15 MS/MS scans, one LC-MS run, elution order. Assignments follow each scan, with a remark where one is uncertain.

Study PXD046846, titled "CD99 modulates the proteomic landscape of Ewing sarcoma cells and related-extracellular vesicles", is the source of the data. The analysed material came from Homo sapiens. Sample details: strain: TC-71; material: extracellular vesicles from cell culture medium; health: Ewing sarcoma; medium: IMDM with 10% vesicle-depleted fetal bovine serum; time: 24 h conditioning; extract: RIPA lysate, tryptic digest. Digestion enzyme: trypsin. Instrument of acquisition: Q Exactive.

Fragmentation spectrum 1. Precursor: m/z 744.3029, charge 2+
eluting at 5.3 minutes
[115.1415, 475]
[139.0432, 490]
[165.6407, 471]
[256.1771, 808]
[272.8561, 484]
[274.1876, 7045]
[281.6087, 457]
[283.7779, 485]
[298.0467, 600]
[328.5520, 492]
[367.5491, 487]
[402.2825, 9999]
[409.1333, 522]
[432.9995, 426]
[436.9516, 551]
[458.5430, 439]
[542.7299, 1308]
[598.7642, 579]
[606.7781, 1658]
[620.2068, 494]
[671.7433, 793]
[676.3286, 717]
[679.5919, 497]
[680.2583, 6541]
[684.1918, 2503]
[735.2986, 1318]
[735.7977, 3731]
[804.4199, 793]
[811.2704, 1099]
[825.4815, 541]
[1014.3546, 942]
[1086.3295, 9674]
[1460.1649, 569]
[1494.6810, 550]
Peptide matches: not identified
Precursor neutral mass: 1486.591 Da

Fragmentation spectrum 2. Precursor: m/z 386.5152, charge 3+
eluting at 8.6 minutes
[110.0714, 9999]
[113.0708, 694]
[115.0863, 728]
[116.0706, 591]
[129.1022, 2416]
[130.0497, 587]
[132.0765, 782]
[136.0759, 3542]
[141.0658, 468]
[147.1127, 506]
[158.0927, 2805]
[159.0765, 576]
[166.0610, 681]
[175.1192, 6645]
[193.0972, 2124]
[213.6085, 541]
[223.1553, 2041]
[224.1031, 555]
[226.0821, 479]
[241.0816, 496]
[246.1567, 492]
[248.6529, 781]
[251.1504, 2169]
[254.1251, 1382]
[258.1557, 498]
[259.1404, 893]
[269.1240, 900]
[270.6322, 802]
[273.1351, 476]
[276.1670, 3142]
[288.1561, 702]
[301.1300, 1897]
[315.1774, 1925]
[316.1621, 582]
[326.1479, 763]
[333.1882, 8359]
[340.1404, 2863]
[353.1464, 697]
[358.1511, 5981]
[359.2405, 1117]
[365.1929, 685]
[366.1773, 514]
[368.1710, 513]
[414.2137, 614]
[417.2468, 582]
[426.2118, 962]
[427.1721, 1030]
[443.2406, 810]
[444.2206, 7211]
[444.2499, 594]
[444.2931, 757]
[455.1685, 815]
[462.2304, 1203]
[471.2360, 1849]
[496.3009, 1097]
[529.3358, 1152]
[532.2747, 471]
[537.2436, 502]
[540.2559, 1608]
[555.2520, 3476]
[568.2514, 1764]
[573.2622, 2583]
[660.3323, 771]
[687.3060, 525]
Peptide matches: no confident match
Precursor neutral mass: 1156.524 Da

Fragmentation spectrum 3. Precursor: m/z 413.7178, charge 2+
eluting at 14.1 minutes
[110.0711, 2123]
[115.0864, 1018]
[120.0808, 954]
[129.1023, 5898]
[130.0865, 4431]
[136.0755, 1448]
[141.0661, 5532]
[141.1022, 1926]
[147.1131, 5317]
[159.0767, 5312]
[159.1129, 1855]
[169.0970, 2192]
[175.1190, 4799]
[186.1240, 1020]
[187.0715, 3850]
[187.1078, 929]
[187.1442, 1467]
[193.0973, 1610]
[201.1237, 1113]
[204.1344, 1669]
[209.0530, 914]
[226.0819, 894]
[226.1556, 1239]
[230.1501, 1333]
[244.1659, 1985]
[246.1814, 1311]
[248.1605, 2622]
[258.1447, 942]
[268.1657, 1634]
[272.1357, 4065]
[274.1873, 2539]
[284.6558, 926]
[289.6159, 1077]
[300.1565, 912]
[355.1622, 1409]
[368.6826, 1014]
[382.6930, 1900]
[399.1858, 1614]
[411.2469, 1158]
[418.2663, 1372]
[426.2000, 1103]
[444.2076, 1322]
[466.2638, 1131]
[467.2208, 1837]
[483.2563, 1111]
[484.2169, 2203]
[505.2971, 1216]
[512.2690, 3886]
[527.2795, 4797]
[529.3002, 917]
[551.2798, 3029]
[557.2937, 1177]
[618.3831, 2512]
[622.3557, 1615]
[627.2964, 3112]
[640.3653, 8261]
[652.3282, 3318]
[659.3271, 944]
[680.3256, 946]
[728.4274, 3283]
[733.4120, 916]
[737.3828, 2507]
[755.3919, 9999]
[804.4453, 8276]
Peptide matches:
* ADLSGITK with a sodium ion in place of a proton (+21.982 Da); the site is not settled, 0.90
Precursor neutral mass: 825.421 Da
Peak assignments: y7 755.3919; y1-H2O 129.1023; y1 147.1131; y1-NH3 130.0865; a7 652.3282; y2 248.1605; y6 618.3831; y7-H2O 737.3828; y4 418.2663; y2-H2O 230.1501; y5 505.2971; y4-NH3^2 201.1237; b7 680.3256; internal LSG 258.1447; b2 209.0530

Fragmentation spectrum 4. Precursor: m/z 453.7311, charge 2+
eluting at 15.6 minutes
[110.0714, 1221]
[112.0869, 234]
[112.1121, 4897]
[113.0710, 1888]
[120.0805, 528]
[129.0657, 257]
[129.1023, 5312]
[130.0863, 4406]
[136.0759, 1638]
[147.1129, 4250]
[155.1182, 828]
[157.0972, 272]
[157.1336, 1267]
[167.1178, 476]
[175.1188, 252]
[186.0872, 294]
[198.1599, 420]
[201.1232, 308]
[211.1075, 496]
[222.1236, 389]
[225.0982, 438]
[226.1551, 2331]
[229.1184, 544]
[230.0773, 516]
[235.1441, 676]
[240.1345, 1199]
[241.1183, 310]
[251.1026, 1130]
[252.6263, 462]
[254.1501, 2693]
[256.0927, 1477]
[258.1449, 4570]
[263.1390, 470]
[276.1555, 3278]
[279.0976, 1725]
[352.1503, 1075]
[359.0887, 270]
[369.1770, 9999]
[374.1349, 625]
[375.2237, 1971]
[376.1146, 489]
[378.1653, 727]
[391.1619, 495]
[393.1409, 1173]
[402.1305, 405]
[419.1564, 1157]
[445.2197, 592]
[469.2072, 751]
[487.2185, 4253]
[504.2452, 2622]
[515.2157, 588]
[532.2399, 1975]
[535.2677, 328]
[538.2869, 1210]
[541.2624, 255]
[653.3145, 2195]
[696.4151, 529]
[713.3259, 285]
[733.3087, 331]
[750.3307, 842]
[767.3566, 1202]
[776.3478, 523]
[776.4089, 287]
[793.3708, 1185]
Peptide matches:
* [Delta:H(2)C(2)]-INDYVEK, 0.90
Modified residues: an acetaldehyde adduct on the N-terminus
Bonds covered: 6 of 6
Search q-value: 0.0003
Precursor neutral mass: 905.448 Da
Order taken from the database: none
Peak assignments: b3 369.1770; y1-H2O 129.1023; a1 112.1121; y2-H2O 258.1449; y1-NH3 130.0863; y1 147.1129; y2 276.1555; b2 254.1501; a4 504.2452; a2 226.1551; y5 653.3145; b4 532.2399; y3 375.2237; internal DY 279.0976; imm Y 136.0759; y4 538.2869; y6 767.3566; internal NDY 393.1409; internal DY-CO 251.1026; b3-NH3 352.1503; y6-NH3 750.3307; internal DYV 378.1653; internal YV-CO 235.1441; parent-NH3^2 445.2197; b4-NH3 515.2157; internal VE 229.1184; internal ND 230.0773; internal VE-H2O 211.1075; internal YV 263.1390; internal VE-CO 201.1232

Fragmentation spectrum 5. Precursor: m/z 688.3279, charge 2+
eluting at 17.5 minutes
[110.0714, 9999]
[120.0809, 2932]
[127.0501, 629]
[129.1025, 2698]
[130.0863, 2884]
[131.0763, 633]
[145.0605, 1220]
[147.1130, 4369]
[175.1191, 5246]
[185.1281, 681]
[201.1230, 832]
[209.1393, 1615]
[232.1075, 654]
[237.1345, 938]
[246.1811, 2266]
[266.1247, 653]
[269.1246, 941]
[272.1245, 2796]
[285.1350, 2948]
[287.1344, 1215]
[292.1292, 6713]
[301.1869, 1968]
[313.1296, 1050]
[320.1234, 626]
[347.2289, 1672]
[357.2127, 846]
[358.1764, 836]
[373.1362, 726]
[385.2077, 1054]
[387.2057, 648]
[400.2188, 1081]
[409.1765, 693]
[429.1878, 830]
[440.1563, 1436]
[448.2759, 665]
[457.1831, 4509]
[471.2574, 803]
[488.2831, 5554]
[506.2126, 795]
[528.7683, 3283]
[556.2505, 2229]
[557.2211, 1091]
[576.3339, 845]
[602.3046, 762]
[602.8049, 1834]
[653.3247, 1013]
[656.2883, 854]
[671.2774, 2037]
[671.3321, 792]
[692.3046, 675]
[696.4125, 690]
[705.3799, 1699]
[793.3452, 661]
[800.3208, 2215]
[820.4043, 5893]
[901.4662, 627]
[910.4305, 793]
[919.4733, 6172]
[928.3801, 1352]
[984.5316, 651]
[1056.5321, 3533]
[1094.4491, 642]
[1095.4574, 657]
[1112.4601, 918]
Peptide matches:
* [Carbamidomethyl]-DFHVDEQTTVK, 0.65
* D[Carbamidomethyl]FHVDEQTTVK, 0.25
The doubt is over which residue is modified.
Source protein: Alpha-1-antiproteinase (SERPINA1, P34955)
Protein positions: 229-239
Precursor neutral mass: 1374.641 Da
Peak assignments, taking the likeliest candidate: imm H 110.0714; a2 292.1292; y8 919.4733; y7 820.4043; b3 457.1831; y1 147.1130; y9 1056.5321; y9^2 528.7683; internal FH 285.1350; imm F 120.0809; y1-NH3 130.0863; y1-H2O 129.1025; y2 246.1811; b4 556.2505; b6 800.3208; b5 671.2774; y6 705.3799; y3 347.2289; internal HV-CO 209.1393; b7 928.3801; a1 145.0605; internal HV 237.1345; b9-H2O 1112.4601; y5 576.3339; internal TV 201.1230; a3 429.1878; b8-H2O^2 506.2126; y10^2 602.3046; internal DEQ 373.1362; y4 448.2759; y8-H2O 901.4662; b2 320.1234

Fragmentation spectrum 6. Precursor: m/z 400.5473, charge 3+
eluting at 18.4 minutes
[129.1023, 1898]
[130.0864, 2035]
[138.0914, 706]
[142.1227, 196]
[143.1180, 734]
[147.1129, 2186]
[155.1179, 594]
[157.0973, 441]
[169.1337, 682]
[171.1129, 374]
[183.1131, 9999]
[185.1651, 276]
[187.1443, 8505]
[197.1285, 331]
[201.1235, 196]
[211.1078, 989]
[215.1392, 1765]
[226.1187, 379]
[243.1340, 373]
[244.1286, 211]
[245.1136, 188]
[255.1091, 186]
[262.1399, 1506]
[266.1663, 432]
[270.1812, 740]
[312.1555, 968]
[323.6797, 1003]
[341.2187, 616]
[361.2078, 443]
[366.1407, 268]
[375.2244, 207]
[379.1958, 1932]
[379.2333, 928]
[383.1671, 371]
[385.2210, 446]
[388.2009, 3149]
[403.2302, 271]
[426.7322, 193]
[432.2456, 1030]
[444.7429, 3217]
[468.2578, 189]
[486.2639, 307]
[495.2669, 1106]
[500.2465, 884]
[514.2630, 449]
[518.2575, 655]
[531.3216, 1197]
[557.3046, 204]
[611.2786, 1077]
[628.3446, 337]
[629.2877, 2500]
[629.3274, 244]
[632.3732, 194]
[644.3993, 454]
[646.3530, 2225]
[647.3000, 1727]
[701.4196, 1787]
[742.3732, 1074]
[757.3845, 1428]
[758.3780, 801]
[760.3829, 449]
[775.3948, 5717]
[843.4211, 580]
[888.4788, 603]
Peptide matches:
* E[Dehydrated]VTLEDRLDK, 0.55
* EVT[Dehydrated]LEDRLDK, 0.30
* anything else, 0.15
The doubt is over which residue is modified.
Source protein: Complement C3 (C3, Q2UVX4)
Protein positions: 1524-1533
Precursor neutral mass: 1198.620 Da
Peak assignments, taking the likeliest candidate: a2 183.1131; internal TL-CO 187.1443; y6 775.3948; y7^2 444.7429; y6^2 388.2009; y5 646.3530; y1 147.1129; y1-NH3 130.0864; y6-H2O^2 379.1958; y1-H2O 129.1023; internal TL 215.1392; y2 262.1399; y6-H2O 757.3845; y4 531.3216; y8^2 495.2669; y5^2 323.6797; b2 211.1078; b3 312.1555; internal DRLD 500.2465; b9-H2O^2 518.2575; y7 888.4788; internal LEDR 514.2630; internal DRL 385.2210; y4^2 266.1663; internal LE 243.1340; y5-H2O 628.3446; internal TL-H2O 197.1285; y8-H2O^2 486.2639; y5-NH3 629.3274; y2-H2O 244.1286; y3 375.2244; internal VT 201.1235; y2-NH3 245.1136

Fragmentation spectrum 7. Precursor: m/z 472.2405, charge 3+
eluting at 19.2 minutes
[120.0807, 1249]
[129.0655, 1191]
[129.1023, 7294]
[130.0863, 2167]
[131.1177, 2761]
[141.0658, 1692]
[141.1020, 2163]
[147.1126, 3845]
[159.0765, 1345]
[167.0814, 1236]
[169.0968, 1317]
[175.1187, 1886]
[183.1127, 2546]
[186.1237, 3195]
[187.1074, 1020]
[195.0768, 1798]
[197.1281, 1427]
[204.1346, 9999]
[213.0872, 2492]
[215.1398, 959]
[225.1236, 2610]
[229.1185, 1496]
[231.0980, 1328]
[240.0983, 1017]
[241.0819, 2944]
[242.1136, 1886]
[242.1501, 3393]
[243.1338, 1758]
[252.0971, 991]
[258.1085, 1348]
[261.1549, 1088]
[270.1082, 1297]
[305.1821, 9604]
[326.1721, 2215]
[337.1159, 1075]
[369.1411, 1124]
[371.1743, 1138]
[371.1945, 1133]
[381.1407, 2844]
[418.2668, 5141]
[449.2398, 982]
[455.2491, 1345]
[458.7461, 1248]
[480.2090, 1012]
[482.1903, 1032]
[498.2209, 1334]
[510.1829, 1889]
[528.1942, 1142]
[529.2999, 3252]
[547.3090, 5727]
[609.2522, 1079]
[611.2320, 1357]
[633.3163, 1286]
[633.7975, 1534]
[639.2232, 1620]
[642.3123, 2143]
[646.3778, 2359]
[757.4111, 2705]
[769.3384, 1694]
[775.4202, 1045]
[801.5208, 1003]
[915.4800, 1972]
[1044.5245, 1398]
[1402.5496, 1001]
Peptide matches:
* IQEEGT[Dehydrated]EVELTGK, 0.70
* IQEE[Dehydrated]GTEVELTGK, 0.10
* IQEEGTE[Dehydrated]VELTGK, 0.05
The doubt is over which residue is modified.
Source protein: Alpha-2-macroglobulin (A2M, Q7SIH1)
Protein positions: 326-338
Precursor neutral mass: 1413.700 Da
Peak assignments, taking the likeliest candidate: y2 204.1346; y3 305.1821; y1-H2O 129.1023; y5 547.3090; y4 418.2668; y1 147.1126; b2 242.1501; y5-H2O 529.2999; y2-H2O 186.1237; y7-H2O 757.4111; b2-NH3 225.1236; internal T[Dehydrated]E 213.0872; y6 646.3778; y1-NH3 130.0863; y12-H2O^2 642.3123; y9 915.4800; internal T[Dehydrated]E-H2O 195.0768; internal EL 243.1338; b7 769.3384; internal GT[Dehydrated] 141.0658; internal EV 229.1185; internal LT-H2O 197.1281; y10 1044.5245; internal QE 258.1085; internal TG 159.0765; internal EGT[Dehydrated] 270.1082; b3 371.1945; y7 775.4202; y2-NH3 187.1074; internal QE-H2O 240.0983; internal EGT[Dehydrated]-H2O 252.0971; y9-H2O^2 449.2398; internal LT 215.1398

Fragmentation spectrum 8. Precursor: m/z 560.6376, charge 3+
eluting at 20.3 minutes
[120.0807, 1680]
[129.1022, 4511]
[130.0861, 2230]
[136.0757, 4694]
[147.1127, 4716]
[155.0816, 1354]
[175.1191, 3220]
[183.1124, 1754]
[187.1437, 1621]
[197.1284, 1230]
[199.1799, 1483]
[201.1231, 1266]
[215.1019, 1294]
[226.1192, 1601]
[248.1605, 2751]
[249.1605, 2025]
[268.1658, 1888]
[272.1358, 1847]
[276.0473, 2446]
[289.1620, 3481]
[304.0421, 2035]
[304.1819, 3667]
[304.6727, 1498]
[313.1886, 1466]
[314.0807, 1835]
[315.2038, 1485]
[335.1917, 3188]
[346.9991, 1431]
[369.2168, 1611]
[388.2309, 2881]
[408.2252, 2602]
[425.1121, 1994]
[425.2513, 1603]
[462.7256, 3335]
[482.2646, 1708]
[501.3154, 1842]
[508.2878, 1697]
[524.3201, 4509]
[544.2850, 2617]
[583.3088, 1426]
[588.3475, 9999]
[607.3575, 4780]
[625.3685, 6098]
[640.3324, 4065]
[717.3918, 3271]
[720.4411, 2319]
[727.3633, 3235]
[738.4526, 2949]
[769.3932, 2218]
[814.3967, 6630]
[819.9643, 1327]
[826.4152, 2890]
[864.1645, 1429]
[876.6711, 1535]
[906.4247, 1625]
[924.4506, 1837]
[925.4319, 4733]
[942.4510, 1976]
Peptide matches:
* [Delta:H(2)C(2)]-KAAQVTIQSSGTFSTK, 0.85
* anything else, 0.15
Modified residues: an acetaldehyde adduct on the N-terminus
Bonds covered: 12 of 15
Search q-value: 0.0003
Source protein: Alpha-2-macroglobulin (A2M, Q7SIH1)
Protein positions: 1311-1326
Precursor neutral mass: 1678.891 Da
Order taken from the database: K1-Q4
Peak assignments: y8 814.3967; b6 625.3685; b6-H2O 607.3575; y9-NH3 925.4319; y1 147.1127; y1-H2O 129.1022; b5 524.3201; y6 640.3324; b6-H2O^2 304.1819; y9-H2O^2 462.7256; y7 727.3633; y3 335.1917; b7 738.4526; y2 248.1605; b4-NH3 408.2252; b7-H2O 720.4411; y1-NH3 130.0861; y9 942.4510; y9-H2O 924.4506; internal VT-H2O 183.1124; y4 482.2646; imm F 120.0807; b4 425.2513; b6-NH3^2 304.6727; b6^2 313.1886; y5 583.3088; internal VT 201.1231

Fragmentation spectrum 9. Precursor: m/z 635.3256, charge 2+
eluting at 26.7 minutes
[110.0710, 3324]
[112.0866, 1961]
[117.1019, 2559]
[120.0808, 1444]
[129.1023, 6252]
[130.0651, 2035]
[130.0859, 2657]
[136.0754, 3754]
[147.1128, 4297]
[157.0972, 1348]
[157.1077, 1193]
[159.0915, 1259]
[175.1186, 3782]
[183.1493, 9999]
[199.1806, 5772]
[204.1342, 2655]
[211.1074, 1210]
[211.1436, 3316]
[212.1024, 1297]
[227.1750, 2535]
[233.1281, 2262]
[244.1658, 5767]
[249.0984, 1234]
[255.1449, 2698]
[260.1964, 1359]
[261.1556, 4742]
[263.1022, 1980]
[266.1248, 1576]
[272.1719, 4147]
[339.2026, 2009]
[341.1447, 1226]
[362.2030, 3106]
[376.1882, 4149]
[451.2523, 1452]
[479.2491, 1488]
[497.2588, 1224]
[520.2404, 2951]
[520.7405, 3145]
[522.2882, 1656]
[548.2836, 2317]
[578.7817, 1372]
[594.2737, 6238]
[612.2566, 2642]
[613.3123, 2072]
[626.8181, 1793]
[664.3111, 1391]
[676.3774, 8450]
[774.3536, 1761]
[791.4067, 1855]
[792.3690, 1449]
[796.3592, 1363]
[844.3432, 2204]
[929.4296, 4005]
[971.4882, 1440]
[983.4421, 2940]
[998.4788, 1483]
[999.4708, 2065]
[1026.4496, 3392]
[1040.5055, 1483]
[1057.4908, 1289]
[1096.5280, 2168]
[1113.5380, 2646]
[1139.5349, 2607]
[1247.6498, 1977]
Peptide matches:
* LLTEDIYQPR and a sodium ion in place of a proton (+21.982 Da), position not fixed by the fragments, 0.90
Source protein: Alpha-2-macroglobulin (A2M, Q7SIH1)
Protein positions: 1228-1237
Precursor neutral mass: 1268.637 Da
Peak assignments: y5 676.3774; b5 594.2737; a2 199.1806; y2 272.1719; y1 175.1186; imm Y 136.0754; y8-NH3 1026.4496; internal DIYQ 520.2404; y2-NH3 255.1449; y9-NH3 1139.5349; b2 227.1750; imm R-NH3 112.0866; y6 791.4067; parent-NH3^2 626.8181; b4 479.2491; b8 998.4788; a4 451.2523; y9^2 578.7817; y1-H2O 157.1077

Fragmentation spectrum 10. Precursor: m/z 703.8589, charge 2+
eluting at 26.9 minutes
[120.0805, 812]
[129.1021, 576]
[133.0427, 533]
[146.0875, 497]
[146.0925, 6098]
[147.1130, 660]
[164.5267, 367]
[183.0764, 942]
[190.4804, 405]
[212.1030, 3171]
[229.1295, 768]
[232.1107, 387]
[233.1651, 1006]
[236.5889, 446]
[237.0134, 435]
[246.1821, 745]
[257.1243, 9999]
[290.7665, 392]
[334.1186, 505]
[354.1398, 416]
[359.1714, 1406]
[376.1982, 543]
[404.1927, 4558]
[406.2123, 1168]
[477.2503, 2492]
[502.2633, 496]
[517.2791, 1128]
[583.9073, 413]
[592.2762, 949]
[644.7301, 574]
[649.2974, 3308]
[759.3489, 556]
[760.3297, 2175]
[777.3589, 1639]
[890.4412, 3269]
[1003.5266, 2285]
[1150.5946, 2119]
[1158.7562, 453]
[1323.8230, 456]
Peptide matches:
* [Carbamidomethyl]-AQFILQGDAC[Carbamidomethyl]VK, 0.75
* anything else, 0.25
Precursor neutral mass: 1405.703 Da
Peak assignments: b2 257.1243; b3 404.1927; y6 649.2974; y8 890.4412; y4 477.2503; y9 1003.5266; y7-NH3 760.3297; y10 1150.5946; y7 777.3589; y3 406.2123; b4 517.2791; y5 592.2762; imm F 120.0805; a2 229.1295; y2 246.1821; y1 147.1130; y1-H2O 129.1021; y7-H2O 759.3489; a3 376.1982; imm C(cam) 133.0427; y9^2 502.2633

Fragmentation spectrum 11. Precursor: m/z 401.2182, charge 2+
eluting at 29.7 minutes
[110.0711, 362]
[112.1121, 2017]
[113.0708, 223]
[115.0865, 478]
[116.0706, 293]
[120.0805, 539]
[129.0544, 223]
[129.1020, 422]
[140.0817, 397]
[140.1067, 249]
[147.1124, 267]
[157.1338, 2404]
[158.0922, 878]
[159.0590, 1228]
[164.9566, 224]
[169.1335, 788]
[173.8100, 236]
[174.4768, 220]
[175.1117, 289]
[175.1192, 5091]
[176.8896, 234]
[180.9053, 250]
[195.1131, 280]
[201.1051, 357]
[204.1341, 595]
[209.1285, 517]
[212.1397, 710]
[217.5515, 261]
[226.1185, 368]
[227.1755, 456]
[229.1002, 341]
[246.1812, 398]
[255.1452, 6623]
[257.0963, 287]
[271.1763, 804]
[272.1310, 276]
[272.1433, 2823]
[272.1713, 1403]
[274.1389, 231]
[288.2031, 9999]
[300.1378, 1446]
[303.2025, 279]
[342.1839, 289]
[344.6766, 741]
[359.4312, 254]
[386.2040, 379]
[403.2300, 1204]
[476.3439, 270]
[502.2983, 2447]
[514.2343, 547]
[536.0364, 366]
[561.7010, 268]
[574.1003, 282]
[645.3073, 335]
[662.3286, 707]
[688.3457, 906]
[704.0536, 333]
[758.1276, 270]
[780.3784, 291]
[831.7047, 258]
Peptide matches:
* [Delta:H(2)C(2)]-MAAVDIR, 0.65
* IPGMDLR, 0.25
The fragments do not clearly separate these candidates.
Precursor neutral mass: 800.422 Da
Peak assignments, taking the likeliest candidate: y2 288.2031; y1 175.1192; a3 272.1433; y4 502.2983; b3 300.1378; y3 403.2300; y1-NH3 158.0922; y2-NH3 271.1763; b5 514.2343; y3-NH3 386.2040; a2 201.1051; b2 229.1002

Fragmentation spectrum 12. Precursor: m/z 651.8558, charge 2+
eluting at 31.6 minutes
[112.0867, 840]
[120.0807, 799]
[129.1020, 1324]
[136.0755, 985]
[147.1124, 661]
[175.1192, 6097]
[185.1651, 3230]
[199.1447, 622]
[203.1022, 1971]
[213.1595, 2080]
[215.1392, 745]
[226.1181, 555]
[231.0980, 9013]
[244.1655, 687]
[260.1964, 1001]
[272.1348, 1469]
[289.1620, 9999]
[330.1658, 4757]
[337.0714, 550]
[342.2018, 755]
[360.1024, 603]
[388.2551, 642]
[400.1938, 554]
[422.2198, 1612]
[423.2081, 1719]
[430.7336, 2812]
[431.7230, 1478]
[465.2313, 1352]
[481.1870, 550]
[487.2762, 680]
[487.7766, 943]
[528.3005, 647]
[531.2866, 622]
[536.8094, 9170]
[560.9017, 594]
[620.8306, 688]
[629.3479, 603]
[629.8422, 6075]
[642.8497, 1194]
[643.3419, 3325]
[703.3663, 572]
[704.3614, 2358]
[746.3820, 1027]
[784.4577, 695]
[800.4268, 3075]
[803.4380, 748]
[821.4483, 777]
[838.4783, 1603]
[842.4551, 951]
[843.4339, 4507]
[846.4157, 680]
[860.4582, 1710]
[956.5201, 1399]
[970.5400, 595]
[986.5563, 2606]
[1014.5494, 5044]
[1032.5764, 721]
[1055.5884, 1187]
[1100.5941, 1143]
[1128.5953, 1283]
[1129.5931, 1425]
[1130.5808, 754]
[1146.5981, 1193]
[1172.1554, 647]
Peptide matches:
* TEVIPPLIENR and a sodium ion in place of a proton (+21.982 Da), position not fixed by the fragments, 0.90
Source protein: Apolipoprotein B-100 (APOB, P04114)
Protein positions: 950-960
Precursor neutral mass: 1301.697 Da
Peak assignments: y2 289.1620; y9^2 536.8094; b2 231.0980; y1 175.1192; b9 1014.5494; b3 330.1658; y7-NH3 843.4339; parent-NH3^2 643.3419; internal VI-CO 185.1651; y7^2 430.7336; a9 986.5563; internal VI 213.1595; a2 203.1022; y7 860.4582; y7-NH3^2 422.2198; y2-NH3 272.1348; b10 iso1 1129.5931; y8-NH3 956.5201; b10 1128.5953; parent-H2O^2 642.8497; y9-NH3 1055.5884; a10 1100.5941; y6-NH3 746.3820; y7-H2O 842.4551; imm R-NH3 112.0867; internal EVI 342.2018; y8^2 487.2762; y9-NH3^2 528.3005

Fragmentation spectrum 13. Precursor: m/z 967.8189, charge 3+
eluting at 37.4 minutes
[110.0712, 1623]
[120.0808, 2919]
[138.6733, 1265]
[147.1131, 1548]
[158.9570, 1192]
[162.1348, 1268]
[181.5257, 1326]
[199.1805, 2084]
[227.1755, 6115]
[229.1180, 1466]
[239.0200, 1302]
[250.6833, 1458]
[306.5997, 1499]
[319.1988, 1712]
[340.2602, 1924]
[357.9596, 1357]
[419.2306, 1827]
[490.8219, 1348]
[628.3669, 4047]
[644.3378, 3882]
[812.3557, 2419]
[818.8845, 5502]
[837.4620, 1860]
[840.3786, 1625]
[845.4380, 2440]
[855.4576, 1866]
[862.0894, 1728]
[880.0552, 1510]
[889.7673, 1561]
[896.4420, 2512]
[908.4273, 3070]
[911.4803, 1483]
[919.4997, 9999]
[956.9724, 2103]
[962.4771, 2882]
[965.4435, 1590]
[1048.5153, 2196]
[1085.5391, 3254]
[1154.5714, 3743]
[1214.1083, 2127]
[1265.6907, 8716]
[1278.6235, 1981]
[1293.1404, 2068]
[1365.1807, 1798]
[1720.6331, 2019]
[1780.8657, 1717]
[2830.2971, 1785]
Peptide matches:
* RPQELVNLLSDPDQGVEVTGHFETAK + a sodium ion in place of a proton (+21.982 Da) (site open), 0.40
* anything else, 0.60
Precursor neutral mass: 2900.435 Da
Peak assignments: b11 1265.6907; y15^2 818.8845; b20^2 1085.5391; imm F 120.0808; b19-NH3^2 1048.5153; b17^2 956.9724; b7 837.4620; b7^2 419.2306; y3 319.1988; imm H 110.0712; y1 147.1131

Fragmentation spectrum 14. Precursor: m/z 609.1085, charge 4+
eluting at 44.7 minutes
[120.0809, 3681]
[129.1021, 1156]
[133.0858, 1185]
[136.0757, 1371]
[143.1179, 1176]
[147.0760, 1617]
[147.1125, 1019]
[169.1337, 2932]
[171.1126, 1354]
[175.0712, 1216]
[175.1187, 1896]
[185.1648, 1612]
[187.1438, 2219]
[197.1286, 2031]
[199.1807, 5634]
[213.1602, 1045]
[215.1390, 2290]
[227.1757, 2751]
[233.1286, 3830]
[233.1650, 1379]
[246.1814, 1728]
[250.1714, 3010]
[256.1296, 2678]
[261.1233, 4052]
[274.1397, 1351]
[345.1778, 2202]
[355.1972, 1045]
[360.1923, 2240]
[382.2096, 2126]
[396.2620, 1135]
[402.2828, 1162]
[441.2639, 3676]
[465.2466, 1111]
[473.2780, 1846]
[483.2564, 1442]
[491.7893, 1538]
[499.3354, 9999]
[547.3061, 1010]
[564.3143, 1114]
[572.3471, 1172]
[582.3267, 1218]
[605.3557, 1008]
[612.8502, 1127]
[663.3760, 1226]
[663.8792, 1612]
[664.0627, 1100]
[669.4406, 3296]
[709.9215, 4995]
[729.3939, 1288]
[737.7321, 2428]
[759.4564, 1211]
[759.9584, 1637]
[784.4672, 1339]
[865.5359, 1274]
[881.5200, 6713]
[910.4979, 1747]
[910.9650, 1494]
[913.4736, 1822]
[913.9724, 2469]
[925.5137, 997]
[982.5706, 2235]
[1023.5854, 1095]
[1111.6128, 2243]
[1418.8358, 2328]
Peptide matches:
* SSVAVPYVIVPLK[Carbamidomethyl]IGLHEVEVK, 0.70
* anything else, 0.30
Precursor neutral mass: 2432.405 Da
Peak assignments: y12^2 709.9215; y11^3 441.2639; b3-H2O 256.1296; y12 1418.8358; internal VPY 360.1923; b4 345.1778; internal PYVI 473.2780; y8 910.4979; y2 246.1814; y13^2 iso1 759.9584; a2 147.0760; imm Y 136.0757; b3 274.1397; y15^2 865.5359; b2 175.0712; y13^2 759.4564; internal PYVIV 572.3471; y1-H2O 129.1021; internal PLK[Carbamidomethyl] 396.2620; y17^3 664.0627; y9 1023.5854; y1 147.1125

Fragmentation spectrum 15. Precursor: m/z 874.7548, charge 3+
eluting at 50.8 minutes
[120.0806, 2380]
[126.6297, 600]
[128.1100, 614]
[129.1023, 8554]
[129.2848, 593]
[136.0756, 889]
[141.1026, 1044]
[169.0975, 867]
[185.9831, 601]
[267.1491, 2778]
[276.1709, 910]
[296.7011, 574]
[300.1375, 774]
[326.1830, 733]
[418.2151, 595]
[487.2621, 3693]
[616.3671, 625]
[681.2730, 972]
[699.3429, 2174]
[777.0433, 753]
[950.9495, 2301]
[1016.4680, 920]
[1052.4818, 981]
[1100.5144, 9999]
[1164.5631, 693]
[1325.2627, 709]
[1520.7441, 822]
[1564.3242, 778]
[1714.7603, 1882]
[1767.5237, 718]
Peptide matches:
* FFKPAMPFDLMVYVTNPDGSPAR, carrying a sodium ion in place of a proton (+21.982 Da) at an undetermined site, 0.40
* anything else, 0.60
Precursor neutral mass: 2621.243 Da
Peak assignments: y20^2 1100.5144; y5 487.2621; a2 267.1491; imm F 120.0806; y17^2 950.9495; y7 699.3429; internal PA-CO 141.1026; internal PAMPFD[Cation:Na] 681.2730; y18^2 1016.4680; internal FK 276.1709; imm Y 136.0756; internal PA 169.0975; internal PAM 300.1375; y3-NH3 326.1830; y21^2 1164.5631